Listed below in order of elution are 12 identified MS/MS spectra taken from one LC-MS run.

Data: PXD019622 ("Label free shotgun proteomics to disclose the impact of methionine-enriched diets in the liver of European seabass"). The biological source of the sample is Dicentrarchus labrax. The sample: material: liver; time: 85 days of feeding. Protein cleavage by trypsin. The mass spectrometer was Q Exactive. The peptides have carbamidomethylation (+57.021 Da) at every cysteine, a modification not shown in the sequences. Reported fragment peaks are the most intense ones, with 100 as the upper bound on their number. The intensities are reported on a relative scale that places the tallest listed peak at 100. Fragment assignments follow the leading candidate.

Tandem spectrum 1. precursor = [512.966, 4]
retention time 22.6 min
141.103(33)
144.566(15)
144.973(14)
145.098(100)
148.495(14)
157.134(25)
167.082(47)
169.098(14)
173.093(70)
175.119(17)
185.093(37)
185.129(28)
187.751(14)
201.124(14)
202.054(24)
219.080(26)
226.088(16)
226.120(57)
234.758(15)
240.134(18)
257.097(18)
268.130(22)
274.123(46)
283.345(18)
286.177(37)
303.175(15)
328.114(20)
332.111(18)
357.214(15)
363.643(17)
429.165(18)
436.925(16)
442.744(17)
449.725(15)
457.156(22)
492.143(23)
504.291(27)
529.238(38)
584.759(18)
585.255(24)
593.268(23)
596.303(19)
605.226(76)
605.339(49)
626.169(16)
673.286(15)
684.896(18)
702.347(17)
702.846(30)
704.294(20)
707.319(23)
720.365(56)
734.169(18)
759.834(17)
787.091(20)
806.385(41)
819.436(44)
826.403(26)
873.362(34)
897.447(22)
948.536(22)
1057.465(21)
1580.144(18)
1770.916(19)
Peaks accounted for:
826.403 → y6
897.447 → y7
1057.465 → y8
529.238 → y8^2
593.268 → y9^2
673.286 → y10^2
274.123 → b2
605.226 → b5
704.294 → b6
584.759 → y9-NH3^2
585.255 → y9-NH3^2 iso1
Match: LCSEDVCQCAERPCHK
Probability: 90%
Modifications: only the fixed ones; Elemental formula: C79H129N27O29S4; Calculated monoisotopic mass: 2047.8332 Da; Species: Dicentrarchus labrax

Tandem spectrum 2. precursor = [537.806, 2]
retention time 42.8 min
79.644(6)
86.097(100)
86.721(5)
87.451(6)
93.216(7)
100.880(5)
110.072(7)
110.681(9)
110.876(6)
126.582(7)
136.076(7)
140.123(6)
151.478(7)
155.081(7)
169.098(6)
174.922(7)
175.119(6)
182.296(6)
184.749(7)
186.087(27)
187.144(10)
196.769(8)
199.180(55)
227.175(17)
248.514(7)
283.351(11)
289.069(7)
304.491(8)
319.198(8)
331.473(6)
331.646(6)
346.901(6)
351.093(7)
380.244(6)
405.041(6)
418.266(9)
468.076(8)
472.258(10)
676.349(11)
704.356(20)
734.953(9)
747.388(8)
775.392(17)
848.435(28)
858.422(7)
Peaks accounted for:
319.198 → y3
418.266 → y4
676.349 → y6
747.388 → y7
848.435 → y8
227.175 → b2
472.258 → y9-H2O^2
199.180 → a2
86.097 → Imm-L/I
Match: LLTAEEVATK
Probability: 99%
Modifications: none; Elemental formula: C47H83N11O17; Calculated monoisotopic mass: 1073.5968 Da; Species: Dicentrarchus labrax

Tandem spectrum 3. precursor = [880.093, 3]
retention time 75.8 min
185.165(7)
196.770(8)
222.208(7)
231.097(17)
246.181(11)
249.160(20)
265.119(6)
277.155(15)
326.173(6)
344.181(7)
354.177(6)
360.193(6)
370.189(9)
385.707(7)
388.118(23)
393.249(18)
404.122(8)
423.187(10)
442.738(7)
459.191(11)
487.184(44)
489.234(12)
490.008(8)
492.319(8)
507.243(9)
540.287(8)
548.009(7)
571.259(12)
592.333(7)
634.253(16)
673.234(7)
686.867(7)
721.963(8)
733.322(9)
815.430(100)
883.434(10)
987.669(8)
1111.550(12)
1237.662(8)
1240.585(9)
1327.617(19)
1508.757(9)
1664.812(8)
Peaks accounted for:
540.287 → y4
883.434 → y7
1111.550 → y9
1240.585 → y10
1327.617 → y11
277.155 → b2
507.243 → b4
360.193 → b3-H2O
489.234 → b4-H2O
249.160 → a2
344.181 → int(TEL)
Match: IYTELYITEGQSEEVNTQHEVR
Probability: 90%
Modifications: none; Elemental formula: C114H176N30O42; Calculated monoisotopic mass: 2637.2558 Da

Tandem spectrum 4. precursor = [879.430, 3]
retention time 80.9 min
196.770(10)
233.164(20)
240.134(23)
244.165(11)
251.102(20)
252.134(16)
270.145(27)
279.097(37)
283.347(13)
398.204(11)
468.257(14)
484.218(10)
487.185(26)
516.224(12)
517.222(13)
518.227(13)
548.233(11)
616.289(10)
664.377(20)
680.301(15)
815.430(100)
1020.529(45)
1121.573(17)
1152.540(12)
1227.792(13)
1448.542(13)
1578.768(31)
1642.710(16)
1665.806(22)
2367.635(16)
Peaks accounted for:
244.165 → y2
468.257 → y4
664.377 → y6
1020.529 → y9
1121.573 → y10
1578.768 → y15
1665.806 → y16
279.097 → b2
251.102 → a2
240.134 → int(PAA)
252.134 → int(PAT-H2O)
270.145 → int(PAT)
398.204 → int(PAAAS)
Match: YDIPATPAAASPAMSATPMQPVHSPK
Probability: 90%
Modifications: none; Elemental formula: C116H182N30O36S2; Calculated monoisotopic mass: 2635.2774 Da; Species: Dicentrarchus labrax

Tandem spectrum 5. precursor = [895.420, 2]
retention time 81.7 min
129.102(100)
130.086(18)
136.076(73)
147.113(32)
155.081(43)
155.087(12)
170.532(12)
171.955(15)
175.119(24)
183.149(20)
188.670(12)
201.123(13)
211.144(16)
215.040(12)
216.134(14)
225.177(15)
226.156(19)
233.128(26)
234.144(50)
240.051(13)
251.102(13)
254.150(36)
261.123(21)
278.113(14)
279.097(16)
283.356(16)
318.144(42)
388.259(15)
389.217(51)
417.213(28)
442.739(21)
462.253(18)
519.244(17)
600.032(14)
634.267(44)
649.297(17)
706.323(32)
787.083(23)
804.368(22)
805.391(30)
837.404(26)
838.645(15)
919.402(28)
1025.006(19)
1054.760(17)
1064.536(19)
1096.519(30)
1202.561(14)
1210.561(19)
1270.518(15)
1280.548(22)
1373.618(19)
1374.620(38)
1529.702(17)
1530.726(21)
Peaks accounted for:
147.113 → y1
234.144 → y2
462.253 → y4
706.323 → y6
805.391 → y7
1096.519 → y9
1210.561 → y10
1373.618 → y11
1529.702 → y13
261.123 → b2
318.144 → b3
417.213 → b4
129.102 → y1-H2O
130.086 → y1-NH3
216.134 → y2-H2O
233.128 → a2
389.217 → a4
254.150 → int(PGV)
136.076 → Imm-Y
Match: YPGVYNYQVEDDISK
Probability: 99%
Modifications: none; Elemental formula: C81H116N18O28; Calculated monoisotopic mass: 1788.8206 Da; Species: Dicentrarchus labrax

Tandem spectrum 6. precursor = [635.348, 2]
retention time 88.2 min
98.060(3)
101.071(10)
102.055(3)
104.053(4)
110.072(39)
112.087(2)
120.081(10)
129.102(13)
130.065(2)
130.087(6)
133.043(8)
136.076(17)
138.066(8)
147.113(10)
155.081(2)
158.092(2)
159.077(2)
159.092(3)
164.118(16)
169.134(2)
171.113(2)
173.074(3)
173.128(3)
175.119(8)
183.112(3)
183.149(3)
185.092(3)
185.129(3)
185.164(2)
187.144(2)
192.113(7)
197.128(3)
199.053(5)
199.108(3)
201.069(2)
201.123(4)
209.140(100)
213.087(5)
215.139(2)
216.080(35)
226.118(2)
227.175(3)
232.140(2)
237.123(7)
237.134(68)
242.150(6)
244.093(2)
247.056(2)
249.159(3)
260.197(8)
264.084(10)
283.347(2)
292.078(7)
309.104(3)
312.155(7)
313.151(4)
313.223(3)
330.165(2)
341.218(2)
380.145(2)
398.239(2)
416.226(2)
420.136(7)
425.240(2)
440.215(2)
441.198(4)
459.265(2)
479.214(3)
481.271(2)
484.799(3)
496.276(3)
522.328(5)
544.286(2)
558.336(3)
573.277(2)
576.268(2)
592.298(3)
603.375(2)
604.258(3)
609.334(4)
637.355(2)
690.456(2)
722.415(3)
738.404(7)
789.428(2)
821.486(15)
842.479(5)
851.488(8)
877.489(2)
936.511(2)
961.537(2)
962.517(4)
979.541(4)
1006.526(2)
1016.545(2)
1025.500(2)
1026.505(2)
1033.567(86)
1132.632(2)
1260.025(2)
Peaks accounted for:
175.119 → y1
609.334 → y5
722.415 → y6
821.486 → y7
936.511 → y8
1033.567 → y9
1132.632 → y10
237.134 → b2
158.092 → y1-NH3
1016.545 → y9-NH3
209.140 → a2
169.134 → int(VP-CO)
173.128 → int(LS-CO)
183.112 → int(LS-H2O)
185.092 → int(PD-CO)
185.129 → int(IA)
197.128 → int(VP)
201.123 → int(LS)
213.087 → int(PD)
312.155 → int(VPD)
425.240 → int(PDVI)
496.276 → int(PDVIA)
110.072 → Imm-H
112.087 → Imm-R-NH3
136.076 → Imm-Y
Match: HVPDVIAYLSR
Probability: 90%
Modifications: none; Elemental formula: C58H92N16O16; Calculated monoisotopic mass: 1268.6877 Da; Species: Dicentrarchus labrax
Probably mixed in: CMQLTDYVIK, 2+, precursor 635.81. Ions: y1 147.113, y2 260.197, b2 292.078, b3 420.136, y4 522.328, y5 637.355, y6 738.404, y7 851.488, y8 979.541

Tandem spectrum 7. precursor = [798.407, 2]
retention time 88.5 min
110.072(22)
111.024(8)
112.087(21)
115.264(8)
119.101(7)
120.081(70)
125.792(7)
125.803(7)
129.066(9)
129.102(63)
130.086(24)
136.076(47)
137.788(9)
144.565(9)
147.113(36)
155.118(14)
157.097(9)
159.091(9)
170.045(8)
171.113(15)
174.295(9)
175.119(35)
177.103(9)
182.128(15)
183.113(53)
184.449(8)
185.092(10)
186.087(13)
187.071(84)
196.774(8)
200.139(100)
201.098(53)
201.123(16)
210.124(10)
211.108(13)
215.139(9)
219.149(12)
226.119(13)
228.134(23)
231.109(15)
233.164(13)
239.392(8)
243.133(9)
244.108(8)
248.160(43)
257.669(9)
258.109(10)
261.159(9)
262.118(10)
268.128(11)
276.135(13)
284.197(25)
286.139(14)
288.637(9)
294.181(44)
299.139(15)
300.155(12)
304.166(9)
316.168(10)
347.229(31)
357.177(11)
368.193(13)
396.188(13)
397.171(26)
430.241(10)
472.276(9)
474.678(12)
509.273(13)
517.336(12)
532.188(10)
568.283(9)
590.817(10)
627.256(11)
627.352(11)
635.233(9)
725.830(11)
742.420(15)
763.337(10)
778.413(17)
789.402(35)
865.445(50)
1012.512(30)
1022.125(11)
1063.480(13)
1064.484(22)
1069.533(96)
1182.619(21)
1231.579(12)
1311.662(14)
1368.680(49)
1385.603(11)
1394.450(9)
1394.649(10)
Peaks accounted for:
147.113 → y1
248.160 → y2
347.229 → y3
517.336 → y5
778.413 → y7
865.445 → y8
1012.512 → y9
1069.533 → y10
1182.619 → y11
1311.662 → y12
1368.680 → y13
228.134 → b2
129.102 → y1-H2O
130.086 → y1-NH3
210.124 → b2-H2O
211.108 → b2-NH3
268.128 → b3-NH3
396.188 → b4-H2O
397.171 → b4-NH3
509.273 → b5-H2O
1231.579 → b12-H2O
200.139 → a2
789.402 → precursor-H2O^2
157.097 → int(VG)
171.113 → int(LG)
183.113 → int(VT-H2O)
187.071 → int(GE)
201.123 → int(VT)
215.139 → int(EL-CO)
243.133 → int(EL)
286.139 → int(VGE)
300.155 → int(GEL)
357.177 → int(GELG)
120.081 → Imm-F
Match: QVGELGFSCTGLVTK
Probability: 99%
Modifications: only the fixed ones; Elemental formula: C69H114N18O23S; Calculated monoisotopic mass: 1594.8025 Da

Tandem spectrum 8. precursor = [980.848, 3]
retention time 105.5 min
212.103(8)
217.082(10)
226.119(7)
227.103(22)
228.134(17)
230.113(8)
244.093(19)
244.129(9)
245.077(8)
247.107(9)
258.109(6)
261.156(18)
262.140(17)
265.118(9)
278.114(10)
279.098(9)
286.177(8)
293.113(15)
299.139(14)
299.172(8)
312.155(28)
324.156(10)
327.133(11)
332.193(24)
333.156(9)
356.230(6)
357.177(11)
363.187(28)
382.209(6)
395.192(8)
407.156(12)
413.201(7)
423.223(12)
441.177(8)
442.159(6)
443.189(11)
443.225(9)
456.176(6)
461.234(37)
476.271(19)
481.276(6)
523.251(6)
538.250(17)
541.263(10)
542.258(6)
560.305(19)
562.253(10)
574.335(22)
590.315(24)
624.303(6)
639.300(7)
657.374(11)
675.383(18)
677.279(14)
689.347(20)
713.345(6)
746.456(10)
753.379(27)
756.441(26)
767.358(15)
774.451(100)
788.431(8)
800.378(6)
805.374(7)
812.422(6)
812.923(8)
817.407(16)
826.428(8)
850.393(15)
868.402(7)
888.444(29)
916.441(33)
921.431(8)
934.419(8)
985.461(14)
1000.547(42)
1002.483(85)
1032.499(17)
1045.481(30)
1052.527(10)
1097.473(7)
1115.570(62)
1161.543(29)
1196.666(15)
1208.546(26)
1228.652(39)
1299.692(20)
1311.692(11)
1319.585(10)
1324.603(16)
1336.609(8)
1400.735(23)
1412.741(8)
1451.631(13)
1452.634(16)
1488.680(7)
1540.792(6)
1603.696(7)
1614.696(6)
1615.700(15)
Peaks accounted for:
261.156 → y2
332.193 → y3
461.234 → y4
560.305 → y5
689.347 → y6
817.407 → y7
888.444 → y8
1002.483 → y9
1115.570 → y10
1228.652 → y11
1299.692 → y12
1400.735 → y13
574.335 → b5
675.383 → b6
774.451 → b7
1000.547 → b9
1196.666 → b11
1311.692 → b12
1412.741 → b13
1540.792 → b14
244.129 → y2-NH3
443.225 → y4-H2O
800.378 → y7-NH3
985.461 → y9-NH3
657.374 → b6-H2O
756.441 → b7-H2O
812.422 → b15-H2O^2
746.456 → a7
212.103 → int(TQ-H2O)
217.082 → int(DT)
227.103 → int(PE)
228.134 → int(IN)
230.113 → int(TQ)
258.109 → int(QE)
286.177 → int(ALT)
299.172 → int(NAL)
312.155 → int(PVD)
324.156 → int(PEP)
333.156 → int(FNA)
357.177 → int(QEV)
413.201 → int(PVDT)
423.223 → int(VPEP)
443.189 → int(NAQE)
538.250 → int(PEPVD)
541.263 → int(PVDTQ)
639.300 → int(PEPVDT)
812.923 → b15-H2O^2 iso1
Match: KFNALTVPEPVDTQTALINAQEVEANK
Probability: 99%
Modifications: none; Elemental formula: C129H210N34O44; Calculated monoisotopic mass: 2939.5240 Da; Species: Dicentrarchus labrax

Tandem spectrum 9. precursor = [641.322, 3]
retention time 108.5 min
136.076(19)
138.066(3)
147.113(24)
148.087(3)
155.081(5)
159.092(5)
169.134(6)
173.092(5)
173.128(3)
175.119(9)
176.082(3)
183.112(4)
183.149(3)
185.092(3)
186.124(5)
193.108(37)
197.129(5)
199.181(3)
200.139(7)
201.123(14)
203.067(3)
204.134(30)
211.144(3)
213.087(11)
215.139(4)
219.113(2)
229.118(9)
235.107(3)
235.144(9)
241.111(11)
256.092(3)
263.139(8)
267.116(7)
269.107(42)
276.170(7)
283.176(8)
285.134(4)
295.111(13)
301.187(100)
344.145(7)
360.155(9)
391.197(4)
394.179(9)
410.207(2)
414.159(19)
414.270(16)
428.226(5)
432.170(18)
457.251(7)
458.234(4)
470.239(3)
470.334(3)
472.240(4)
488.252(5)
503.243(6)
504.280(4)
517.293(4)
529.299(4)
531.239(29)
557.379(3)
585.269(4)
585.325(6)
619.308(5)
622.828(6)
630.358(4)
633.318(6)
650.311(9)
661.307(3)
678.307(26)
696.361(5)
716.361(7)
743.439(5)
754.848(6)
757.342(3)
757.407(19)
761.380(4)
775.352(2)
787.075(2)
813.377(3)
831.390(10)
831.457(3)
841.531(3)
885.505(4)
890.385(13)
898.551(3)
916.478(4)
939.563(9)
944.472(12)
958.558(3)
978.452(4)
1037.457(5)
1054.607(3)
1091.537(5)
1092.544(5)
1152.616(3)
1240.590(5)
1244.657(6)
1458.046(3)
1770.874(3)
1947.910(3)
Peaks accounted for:
147.113 → y1
204.134 → y2
301.187 → y3
414.270 → y4
529.299 → y5
757.407 → y7
885.505 → y8
1244.657 → y11
622.828 → y11^2
696.361 → y12^2
269.107 → b2
432.170 → b3
531.239 → b4
678.307 → b5
890.385 → b7
1037.457 → b8
754.848 → b12^2
186.124 → y2-H2O
283.176 → y3-H2O
414.159 → b3-H2O
757.342 → b6-H2O
241.111 → a2
503.243 → a4
650.311 → a5
155.081 → int(PG)
183.149 → int(IP-CO)
185.092 → int(PD-CO)
201.123 → int(DL-CO)
211.144 → int(IP)
213.087 → int(PD)
229.118 → int(DL)
235.144 → int(YV-CO)
263.139 → int(YV)
267.116 → int(MY-CO)
276.170 → int(FK)
295.111 → int(MY)
344.145 → int(DLD)
360.155 → int(FPD)
391.197 → int(DFK)
394.179 → int(MYV)
410.207 → int(YVF)
472.240 → int(KDLD)
488.252 → int(PDFK)
504.280 → int(FKDL)
716.361 → int(PDFKDL)
136.076 → Imm-Y
Match: HMYVFPDFKDLDIPGK
Probability: 99%
Modifications: none; Elemental formula: C91H132N20O24S; Calculated monoisotopic mass: 1920.9444 Da; Species: Dicentrarchus labrax

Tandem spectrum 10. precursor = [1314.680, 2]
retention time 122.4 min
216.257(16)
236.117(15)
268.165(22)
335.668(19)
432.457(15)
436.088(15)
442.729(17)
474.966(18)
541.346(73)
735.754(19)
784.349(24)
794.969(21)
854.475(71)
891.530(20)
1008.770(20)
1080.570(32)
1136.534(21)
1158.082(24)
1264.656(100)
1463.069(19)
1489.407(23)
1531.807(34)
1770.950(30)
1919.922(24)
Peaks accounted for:
541.346 → y5
854.475 → y8
1080.570 → y10
1264.656 → y12
1531.807 → y15
1919.922 → y19
1158.082 → y23^2
268.165 → int(IPG)
Match: LSIPGLQGESDGPLPSPEPSEPGLVR
Probability: 90%
Modifications: none; Elemental formula: C115H186N30O40; Calculated monoisotopic mass: 2627.3443 Da; Species: Dicentrarchus labrax

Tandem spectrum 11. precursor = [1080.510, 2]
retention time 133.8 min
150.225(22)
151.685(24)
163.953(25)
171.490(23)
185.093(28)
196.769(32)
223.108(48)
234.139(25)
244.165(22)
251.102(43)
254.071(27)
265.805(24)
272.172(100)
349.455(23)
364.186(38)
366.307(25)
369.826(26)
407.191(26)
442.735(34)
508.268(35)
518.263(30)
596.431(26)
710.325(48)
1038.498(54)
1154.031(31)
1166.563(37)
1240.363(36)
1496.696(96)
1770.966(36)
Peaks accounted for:
508.268 → y3
710.325 → y5
1038.498 → y8
1166.563 → y9
1496.696 → y12
251.102 → b2
364.186 → b3
518.263 → b5-H2O
223.108 → a2
Match: SYIATQGCLQNTISDFWR
Probability: 90%
Modifications: only the fixed ones; Elemental formula: C95H142N26O30S; Calculated monoisotopic mass: 2159.0106 Da; Species: Dicentrarchus labrax

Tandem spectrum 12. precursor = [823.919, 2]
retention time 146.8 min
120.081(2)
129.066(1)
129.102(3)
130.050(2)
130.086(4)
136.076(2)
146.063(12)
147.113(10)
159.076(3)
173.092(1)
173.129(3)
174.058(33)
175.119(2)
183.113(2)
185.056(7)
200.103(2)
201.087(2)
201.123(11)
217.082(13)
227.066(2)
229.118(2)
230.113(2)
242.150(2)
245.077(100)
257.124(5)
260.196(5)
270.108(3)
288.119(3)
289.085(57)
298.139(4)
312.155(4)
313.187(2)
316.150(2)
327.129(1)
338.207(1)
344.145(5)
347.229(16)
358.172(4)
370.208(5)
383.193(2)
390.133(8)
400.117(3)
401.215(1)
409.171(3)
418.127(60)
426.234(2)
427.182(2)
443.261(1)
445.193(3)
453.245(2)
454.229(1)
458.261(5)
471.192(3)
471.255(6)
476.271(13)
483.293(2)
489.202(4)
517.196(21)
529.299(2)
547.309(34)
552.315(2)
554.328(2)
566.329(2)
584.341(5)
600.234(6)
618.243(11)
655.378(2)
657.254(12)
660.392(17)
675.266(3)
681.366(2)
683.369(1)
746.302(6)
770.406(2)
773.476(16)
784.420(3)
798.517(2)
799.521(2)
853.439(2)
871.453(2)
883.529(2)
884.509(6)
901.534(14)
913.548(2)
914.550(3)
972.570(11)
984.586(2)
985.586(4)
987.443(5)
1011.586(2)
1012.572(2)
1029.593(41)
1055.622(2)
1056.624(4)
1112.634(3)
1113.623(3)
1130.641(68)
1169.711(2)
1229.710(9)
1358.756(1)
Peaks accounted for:
147.113 → y1
260.196 → y2
347.229 → y3
476.271 → y4
547.309 → y5
660.392 → y6
773.476 → y7
901.534 → y8
972.570 → y9
1029.593 → y10
1130.641 → y11
1229.710 → y12
1358.756 → y13
174.058 → b1
289.085 → b2
418.127 → b3
517.196 → b4
618.243 → b5
675.266 → b6
746.302 → b7
987.443 → b9
129.102 → y1-H2O
130.086 → y1-NH3
458.261 → y4-H2O
529.299 → y5-H2O
883.529 → y8-H2O
884.509 → y8-NH3
1011.586 → y10-H2O
1012.572 → y10-NH3
1112.634 → y11-H2O
1113.623 → y11-NH3
400.117 → b3-H2O
600.234 → b5-H2O
657.254 → b6-H2O
146.063 → a1
390.133 → a3
489.202 → a4
129.066 → int(GA)
159.076 → int(TG)
173.092 → int(AE-CO)
173.129 → int(VT-CO)
183.113 → int(VT-H2O)
200.103 → int(AQ)
201.087 → int(AE)
201.123 → int(VT)
217.082 → int(ES)
227.066 → int(DE-H2O)
229.118 → int(EV)
230.113 → int(TGA)
242.150 → int(QL)
245.077 → int(DE)
257.124 → int(GAQ)
270.108 → int(AES-H2O)
288.119 → int(AES)
313.187 → int(AQL)
344.145 → int(DEV)
358.172 → int(TGAQ)
370.208 → int(GAQL)
445.193 → int(DEVT)
Match: [Acetyl]-MDEVTGAQLIAESLK
Probability: 99%
Modifications: acetylation on the N-terminus; Elemental formula: C70H119N17O26S; Calculated monoisotopic mass: 1645.8233 Da; Species: Dicentrarchus labrax